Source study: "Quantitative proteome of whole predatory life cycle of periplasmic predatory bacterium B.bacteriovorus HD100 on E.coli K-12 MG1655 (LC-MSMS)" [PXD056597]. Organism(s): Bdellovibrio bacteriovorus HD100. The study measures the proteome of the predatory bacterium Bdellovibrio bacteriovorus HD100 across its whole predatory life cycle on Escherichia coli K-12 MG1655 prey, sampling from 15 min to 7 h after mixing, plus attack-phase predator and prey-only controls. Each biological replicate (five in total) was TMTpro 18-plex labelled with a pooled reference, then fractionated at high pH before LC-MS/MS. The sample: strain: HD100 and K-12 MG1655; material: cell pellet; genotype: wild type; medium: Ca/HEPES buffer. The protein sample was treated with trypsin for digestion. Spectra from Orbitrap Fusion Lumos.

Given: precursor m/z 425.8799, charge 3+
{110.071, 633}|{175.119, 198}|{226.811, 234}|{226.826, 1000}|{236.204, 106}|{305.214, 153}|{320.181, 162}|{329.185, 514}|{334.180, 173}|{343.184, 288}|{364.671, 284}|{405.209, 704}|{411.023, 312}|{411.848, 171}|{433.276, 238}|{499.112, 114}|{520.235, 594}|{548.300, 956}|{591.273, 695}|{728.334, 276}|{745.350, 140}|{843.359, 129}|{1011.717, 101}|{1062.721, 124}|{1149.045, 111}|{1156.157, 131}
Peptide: (+304.21)-QDHADTER - secure, 99%
Elemental formula: C45[13C]7H83N15[15N]2O20
Monoisotopic mass: 1274.6176 Da
Share of listed intensity explained: 62%
Precursor neutral mass: 1274.618 Da
Order not fixed by the main ion series: T6-E7
Assigned peaks:
{110.071, 633} [immonium H]|{175.119, 198} [y1]|{226.811, 234} [?]|{226.826, 1000} [?]|{236.204, 106} [?]|{305.214, 153} [tag ion]|{320.181, 162} [?]|{329.185, 514} [?]|{334.180, 173} [b3-H2O++]|{343.184, 288} [b3++]|{364.671, 284} [y6++]|{405.209, 704} [y3]|{411.023, 312} [?]|{411.848, 171} [?]|{433.276, 238} [b1]|{499.112, 114} [?]|{520.235, 594} [y4]|{548.300, 956} [b2]|{591.273, 695} [y5]|{728.334, 276} [y6]|{745.350, 140} [?]|{843.359, 129} [y7]|{1011.717, 101} [?]|{1062.721, 124} [?]|{1149.045, 111} [?]|{1156.157, 131} [?]